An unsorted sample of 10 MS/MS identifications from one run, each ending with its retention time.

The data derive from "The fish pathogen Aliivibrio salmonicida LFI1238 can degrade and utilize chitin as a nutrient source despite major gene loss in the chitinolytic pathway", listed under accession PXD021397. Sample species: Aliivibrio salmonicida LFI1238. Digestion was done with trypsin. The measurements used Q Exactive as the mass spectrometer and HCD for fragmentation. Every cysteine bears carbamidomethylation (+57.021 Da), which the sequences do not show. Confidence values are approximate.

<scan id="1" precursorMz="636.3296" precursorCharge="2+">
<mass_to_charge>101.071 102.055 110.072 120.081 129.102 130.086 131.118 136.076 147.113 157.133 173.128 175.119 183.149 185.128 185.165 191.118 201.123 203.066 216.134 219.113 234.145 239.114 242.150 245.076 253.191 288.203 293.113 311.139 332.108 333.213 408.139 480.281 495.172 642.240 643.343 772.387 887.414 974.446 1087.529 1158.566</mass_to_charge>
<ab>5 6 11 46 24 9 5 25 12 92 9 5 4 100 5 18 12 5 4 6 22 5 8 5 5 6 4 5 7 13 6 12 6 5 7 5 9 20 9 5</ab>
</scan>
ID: IALSDEYFVSK 0.99
Fragment assignments: 147.113 [y1], 234.145 [y2], 333.213 [y3], 480.281 [y4], 643.343 [y5], 772.387 [y6], 887.414 [y7], 974.446 [y8], 1087.529 [y9], 1158.566 [y10], 185.128 [b2], 129.102 [y1-H2O], 130.086 [y1-NH3], 216.134 [y2-H2O], 157.133 [a2], 173.128 [int(LS-CO)], 201.123 [int(LS)], 203.066 [int(SD)], 245.076 [int(DE)], 293.113 [int(EY)], 311.139 [int(YF)], 332.108 [int(SDE)], 408.139 [int(DEY)], 495.172 [int(SDEY)], 102.055 [imm E], 120.081 [imm F], 136.076 [imm Y]
Eluted at 34.2 min

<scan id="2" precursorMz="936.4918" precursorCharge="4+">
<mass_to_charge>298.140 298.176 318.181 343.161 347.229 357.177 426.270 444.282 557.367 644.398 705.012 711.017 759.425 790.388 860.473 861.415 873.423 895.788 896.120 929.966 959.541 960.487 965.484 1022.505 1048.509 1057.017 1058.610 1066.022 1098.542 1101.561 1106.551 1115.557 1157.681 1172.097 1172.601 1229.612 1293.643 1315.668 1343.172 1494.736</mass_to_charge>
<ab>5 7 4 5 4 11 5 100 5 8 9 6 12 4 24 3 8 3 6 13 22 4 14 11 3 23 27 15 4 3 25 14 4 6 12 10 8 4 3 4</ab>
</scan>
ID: VFAYATHAVFSGTAAHNIANSVIDQVVVTDSIPLSK 0.99
Fragment assignments: 347.229 [y3], 444.282 [y4], 557.367 [y5], 644.398 [y6], 759.425 [y7], 860.473 [y8], 959.541 [y9], 1058.610 [y10], 1157.681 [y11], 318.181 [b3], 790.388 [b7], 960.487 [b9], 1494.736 [b15], 873.423 [b17^2], 929.966 [b18^2], 965.484 [b19^2], 1022.505 [b20^2], 1066.022 [b21^2], 711.017 [b21^3], 1115.557 [b22^2], 1172.097 [b23^2], 1229.612 [b24^2], 1293.643 [b25^2], 1343.172 [b26^2], 895.788 [b26^3], 426.270 [y4-H2O], 1057.017 [b21-H2O^2], 1106.551 [b22-H2O^2], 298.176 [int(SIP)], 343.161 [int(DQV)], 357.177 [int(IDQ)], 896.120 [b26^3 isotope], 1172.601 [b23^2 isotope]
Eluted at 51.8 min

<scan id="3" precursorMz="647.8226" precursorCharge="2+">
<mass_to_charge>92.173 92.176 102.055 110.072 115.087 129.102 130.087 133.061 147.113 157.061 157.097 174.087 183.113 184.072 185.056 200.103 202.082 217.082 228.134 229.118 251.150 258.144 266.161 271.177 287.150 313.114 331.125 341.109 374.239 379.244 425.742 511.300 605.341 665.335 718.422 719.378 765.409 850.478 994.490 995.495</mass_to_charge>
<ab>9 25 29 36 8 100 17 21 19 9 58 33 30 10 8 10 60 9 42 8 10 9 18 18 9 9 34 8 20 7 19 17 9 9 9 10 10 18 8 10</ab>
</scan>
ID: NSENPELHKLN 0.99
Fragment assignments: 133.061 [y1], 374.239 [y3], 511.300 [y4], 850.478 [y7], 425.742 [y7^2], 202.082 [b2], 331.125 [b3], 228.134 [y2-H2O], 229.118 [y2-NH3], 184.072 [b2-H2O], 185.056 [b2-NH3], 313.114 [b3-H2O], 174.087 [a2], 379.244 [int(LHK)], 605.341 [int(PELHK)], 718.422 [int(PELHKL)], 102.055 [imm E], 110.072 [imm H]
Eluted at 13.1 min

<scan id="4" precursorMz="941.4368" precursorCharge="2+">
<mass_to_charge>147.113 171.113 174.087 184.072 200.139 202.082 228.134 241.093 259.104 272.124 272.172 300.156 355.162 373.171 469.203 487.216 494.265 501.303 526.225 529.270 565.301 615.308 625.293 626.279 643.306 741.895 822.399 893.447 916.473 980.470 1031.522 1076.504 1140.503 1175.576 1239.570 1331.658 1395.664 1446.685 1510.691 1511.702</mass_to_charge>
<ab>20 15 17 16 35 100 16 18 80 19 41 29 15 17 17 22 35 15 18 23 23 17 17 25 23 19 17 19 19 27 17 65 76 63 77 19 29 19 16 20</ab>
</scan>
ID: NSGLDGVVCSAQEASM[Oxidation]LK 0.99
Fragment assignments: 147.113 [y1], 494.265 [y4], 565.301 [y5], 822.399 [y7], 893.447 [y8], 980.470 [y9], 1140.503 [y10], 1239.570 [y11], 1395.664 [y13], 1510.691 [y14], 202.082 [b2], 259.104 [b3], 487.216 [b5], 643.306 [b7], 501.303 [y5-CH4SO], 916.473 [y9-CH4SO], 1076.504 [y10-CH4SO], 1175.576 [y11-CH4SO], 1331.658 [y13-CH4SO], 1446.685 [y14-CH4SO], 184.072 [b2-H2O], 241.093 [b3-H2O], 355.162 [b4-NH3], 469.203 [b5-H2O], 526.225 [b6-H2O], 625.293 [b7-H2O], 626.279 [b7-NH3], 174.087 [a2], 615.308 [a7], 171.113 [int(GL)], 272.124 [int(DGV)], 373.171 [int(SGLD)], 1511.702 [y14 isotope]
Eluted at 35.5 min

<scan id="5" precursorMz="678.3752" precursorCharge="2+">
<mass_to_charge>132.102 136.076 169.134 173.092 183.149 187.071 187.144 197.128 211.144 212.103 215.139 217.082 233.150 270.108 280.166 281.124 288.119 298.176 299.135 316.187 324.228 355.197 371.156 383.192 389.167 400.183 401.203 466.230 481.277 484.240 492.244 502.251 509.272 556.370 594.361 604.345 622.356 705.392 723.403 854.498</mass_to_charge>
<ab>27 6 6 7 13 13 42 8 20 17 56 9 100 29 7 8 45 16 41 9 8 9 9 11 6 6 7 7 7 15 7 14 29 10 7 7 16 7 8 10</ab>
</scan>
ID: ADTLTPNSPIITL 0.99
Fragment assignments: 132.102 [y1], 233.150 [y2], 556.370 [y5], 854.498 [y8], 187.071 [b2], 288.119 [b3], 401.203 [b4], 502.251 [b5], 215.139 [y2-H2O], 270.108 [b3-H2O], 383.192 [b4-H2O], 484.240 [b5-H2O], 183.149 [int(PI-CO)], 211.144 [int(PI)], 212.103 [int(PN)], 217.082 [int(DT)], 280.166 [int(SPI-H2O)], 281.124 [int(PNS-H2O)], 298.176 [int(SPI)], 299.135 [int(PNS)], 316.187 [int(TLT)], 324.228 [int(PII)], 400.183 [int(TPNS)], 509.272 [int(PNSPI)], 622.356 [int(PNSPII)]
Eluted at 55.9 min

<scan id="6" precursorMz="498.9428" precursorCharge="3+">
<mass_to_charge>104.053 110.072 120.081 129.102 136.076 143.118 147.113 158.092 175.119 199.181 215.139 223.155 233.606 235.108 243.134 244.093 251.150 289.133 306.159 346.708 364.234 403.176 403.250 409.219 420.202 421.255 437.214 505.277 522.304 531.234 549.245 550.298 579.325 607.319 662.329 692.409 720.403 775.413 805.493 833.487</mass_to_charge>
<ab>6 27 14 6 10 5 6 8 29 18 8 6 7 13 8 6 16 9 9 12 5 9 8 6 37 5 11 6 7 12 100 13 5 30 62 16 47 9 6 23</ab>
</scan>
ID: GELHLGILIENMR 0.99
Fragment assignments: 175.119 [y1], 306.159 [y2], 420.202 [y3], 549.245 [y4], 662.329 [y5], 775.413 [y6], 437.214 [b4], 550.298 [b5], 607.319 [b6], 720.403 [b7], 833.487 [b8], 158.092 [y1-NH3], 289.133 [y2-NH3], 403.176 [y3-NH3], 531.234 [y4-H2O], 409.219 [a4], 522.304 [a5], 579.325 [a6], 692.409 [a7], 805.493 [a8], 215.139 [int(EL-CO)], 223.155 [int(LH-CO)], 243.134 [int(EL)], 244.093 [int(EN)], 251.150 [int(LH)], 364.234 [int(LHL)], 421.255 [int(LHLG)], 104.053 [imm M], 110.072 [imm H]
Eluted at 39.5 min

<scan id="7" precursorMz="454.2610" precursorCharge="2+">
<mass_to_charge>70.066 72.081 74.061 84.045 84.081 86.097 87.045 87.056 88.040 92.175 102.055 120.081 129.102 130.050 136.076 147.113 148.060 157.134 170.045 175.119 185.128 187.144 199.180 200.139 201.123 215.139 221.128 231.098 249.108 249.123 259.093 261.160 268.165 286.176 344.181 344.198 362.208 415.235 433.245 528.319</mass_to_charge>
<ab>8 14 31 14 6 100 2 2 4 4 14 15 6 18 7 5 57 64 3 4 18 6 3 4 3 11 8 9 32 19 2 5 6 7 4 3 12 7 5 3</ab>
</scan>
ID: AITFLLTE 0.99
Fragment assignments: 148.060 [y1], 249.108 [y2], 185.128 [b2], 286.176 [b3], 433.245 [b4], 130.050 [y1-H2O], 231.098 [y2-H2O], 344.181 [y3-H2O], 268.165 [b3-H2O], 415.235 [b4-H2O], 528.319 [b5-H2O], 157.134 [a2], 187.144 [int(IT-CO)], 215.139 [int(IT)], 221.128 [int(TF-CO)], 249.123 [int(TF)], 261.160 [int(FL)], 344.198 [int(ITF-H2O)], 362.208 [int(ITF)], 74.061 [imm T], 84.045 [imm E-H2O], 86.097 [imm L/I], 102.055 [imm E], 120.081 [imm F]
Eluted at 55.8 min

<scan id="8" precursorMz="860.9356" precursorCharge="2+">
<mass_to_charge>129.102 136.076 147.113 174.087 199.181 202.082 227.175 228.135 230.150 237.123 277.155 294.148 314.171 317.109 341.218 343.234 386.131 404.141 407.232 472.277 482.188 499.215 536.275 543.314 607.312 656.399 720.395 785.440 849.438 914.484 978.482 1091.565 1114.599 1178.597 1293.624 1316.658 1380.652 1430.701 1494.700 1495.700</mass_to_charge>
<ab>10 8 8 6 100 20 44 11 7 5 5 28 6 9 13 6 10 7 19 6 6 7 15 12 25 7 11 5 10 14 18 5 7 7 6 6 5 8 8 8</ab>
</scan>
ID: IINSDSIEEIAEIM[Oxidation]K 0.99
Fragment assignments: 147.113 [y1], 294.148 [y2], 407.232 [y3], 536.275 [y4], 607.312 [y5], 720.395 [y6], 849.438 [y7], 978.482 [y8], 1091.565 [y9], 1178.597 [y10], 1293.624 [y11], 1380.652 [y12], 1494.700 [y13], 227.175 [b2], 341.218 [b3], 129.102 [y1-H2O], 230.150 [y2-CH4SO], 343.234 [y3-CH4SO], 472.277 [y4-CH4SO], 543.314 [y5-CH4SO], 656.399 [y6-CH4SO], 785.440 [y7-CH4SO], 914.484 [y8-CH4SO], 1114.599 [y10-CH4SO], 1316.658 [y12-CH4SO], 1430.701 [y13-CH4SO], 199.181 [a2], 174.087 [int(NS-CO)], 202.082 [int(NS)], 228.135 [int(IN)], 314.171 [int(EIA)], 317.109 [int(NSD)], 404.141 [int(NSDS)], 1495.700 [y13 isotope]
Eluted at 40.8 min

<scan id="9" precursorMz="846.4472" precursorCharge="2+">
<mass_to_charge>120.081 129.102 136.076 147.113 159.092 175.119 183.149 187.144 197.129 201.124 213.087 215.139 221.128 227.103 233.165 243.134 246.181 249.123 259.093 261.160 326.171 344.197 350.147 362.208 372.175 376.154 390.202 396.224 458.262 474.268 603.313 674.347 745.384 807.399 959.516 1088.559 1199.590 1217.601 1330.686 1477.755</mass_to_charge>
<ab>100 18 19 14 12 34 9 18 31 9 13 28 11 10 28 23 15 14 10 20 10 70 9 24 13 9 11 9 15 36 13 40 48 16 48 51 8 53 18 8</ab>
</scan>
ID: LTFLEELTAAEGLER 0.99
Fragment assignments: 175.119 [y1], 474.268 [y4], 603.313 [y5], 674.347 [y6], 745.384 [y7], 959.516 [y9], 1088.559 [y10], 1217.601 [y11], 1330.686 [y12], 1477.755 [y13], 215.139 [b2], 362.208 [b3], 1199.590 [y11-H2O], 197.129 [b2-H2O], 344.197 [b3-H2O], 187.144 [a2], 221.128 [int(TF-CO)], 233.165 [int(FL-CO)], 243.134 [int(LE)], 249.123 [int(TF)], 259.093 [int(EE)], 261.160 [int(FL)], 372.175 [int(LEE)], 390.202 [int(FLE)], 120.081 [imm F]
Eluted at 58.3 min

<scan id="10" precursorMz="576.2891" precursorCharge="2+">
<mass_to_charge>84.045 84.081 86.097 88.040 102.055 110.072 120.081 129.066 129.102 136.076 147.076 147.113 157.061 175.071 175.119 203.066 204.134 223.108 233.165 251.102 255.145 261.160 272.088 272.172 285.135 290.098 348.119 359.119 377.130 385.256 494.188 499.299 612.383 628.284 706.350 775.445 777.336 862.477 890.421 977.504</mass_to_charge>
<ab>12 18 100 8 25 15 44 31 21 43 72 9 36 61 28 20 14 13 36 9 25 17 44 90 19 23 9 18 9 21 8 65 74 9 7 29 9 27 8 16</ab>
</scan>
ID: SSDSYLNIPR 0.99
Fragment assignments: 175.119 [y1], 272.172 [y2], 385.256 [y3], 499.299 [y4], 612.383 [y5], 775.445 [y6], 862.477 [y7], 977.504 [y8], 175.071 [b2], 290.098 [b3], 377.130 [b4], 255.145 [y2-NH3], 157.061 [b2-H2O], 272.088 [b3-H2O], 359.119 [b4-H2O], 147.076 [a2], 203.066 [int(SD)], 223.108 [int(SY-CO)], 251.102 [int(SY)], 86.097 [imm L/I], 88.040 [imm D], 136.076 [imm Y]
Eluted at 26.2 min